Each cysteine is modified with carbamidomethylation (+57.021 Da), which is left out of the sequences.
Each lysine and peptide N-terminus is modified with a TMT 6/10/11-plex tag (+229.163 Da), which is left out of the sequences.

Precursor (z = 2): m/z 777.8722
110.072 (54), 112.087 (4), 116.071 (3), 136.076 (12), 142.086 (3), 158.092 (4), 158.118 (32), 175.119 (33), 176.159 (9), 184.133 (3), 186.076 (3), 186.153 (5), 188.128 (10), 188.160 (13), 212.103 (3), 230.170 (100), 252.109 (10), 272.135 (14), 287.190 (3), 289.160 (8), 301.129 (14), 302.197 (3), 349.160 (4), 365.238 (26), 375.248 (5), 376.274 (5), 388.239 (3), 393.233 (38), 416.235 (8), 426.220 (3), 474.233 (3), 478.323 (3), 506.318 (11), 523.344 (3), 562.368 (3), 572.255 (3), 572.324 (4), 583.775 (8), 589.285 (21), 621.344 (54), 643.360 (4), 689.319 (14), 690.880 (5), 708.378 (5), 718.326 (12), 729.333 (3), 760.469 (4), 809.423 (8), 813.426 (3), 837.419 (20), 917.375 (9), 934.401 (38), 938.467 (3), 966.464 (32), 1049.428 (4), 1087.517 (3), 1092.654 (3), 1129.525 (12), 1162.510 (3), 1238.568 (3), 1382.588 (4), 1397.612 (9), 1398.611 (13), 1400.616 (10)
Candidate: YLDSEEYHNR
Probability: 99%
Alternatives: -
Formula: C65[13C]4H100N17[15N]O23
Explained intensity: 72%
Bond coverage: 9 of 9
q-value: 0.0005
From protein: Small ribosomal subunit protein mS40 (Mrps18b, Q99N84)
Position in protein: 56-65
Species: Mus musculus
Precursor neutral mass: 1553.730 Da
Order taken from the database: none
Annotated peaks: imm(H) at 110.072; imm(R-NH3) at 112.087; imm(Y) at 136.076; y1-NH3 at 158.092; y1 at 175.119; cleaved tag at 230.170; internal HN at 252.109; y2-NH3 at 272.135; y2 at 289.160; internal YH at 301.129; a1 at 365.238; b1 at 393.233; y3 at 426.220; a2 at 478.323; b2 at 506.318; y4-NH3 at 572.255; y4 at 589.285; b3 at 621.344; b4 at 708.378; y5 at 718.326; a5 at 809.423; b5 at 837.419; y7-NH3 at 917.375; y7 at 934.401; a6 at 938.467; b6 at 966.464; y8 at 1049.428; b7 at 1129.525; y9 at 1162.510

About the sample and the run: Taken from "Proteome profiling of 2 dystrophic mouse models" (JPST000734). organism=Mus musculus. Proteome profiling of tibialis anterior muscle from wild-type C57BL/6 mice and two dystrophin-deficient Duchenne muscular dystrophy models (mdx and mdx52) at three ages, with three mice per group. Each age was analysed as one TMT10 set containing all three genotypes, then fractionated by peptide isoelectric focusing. Conditions of this sample: strain: C57BL/6 background; material: tibialis anterior muscle; health: mixed: healthy and Duchenne muscular dystrophy models; multiplexed genotypes: wild type, mdx, mdx52 (3 mice each); fraction: IEF fraction 57. Digestion: trypsin. The peptide ions were fragmented by HCD; the mass spectrometer was Q Exactive.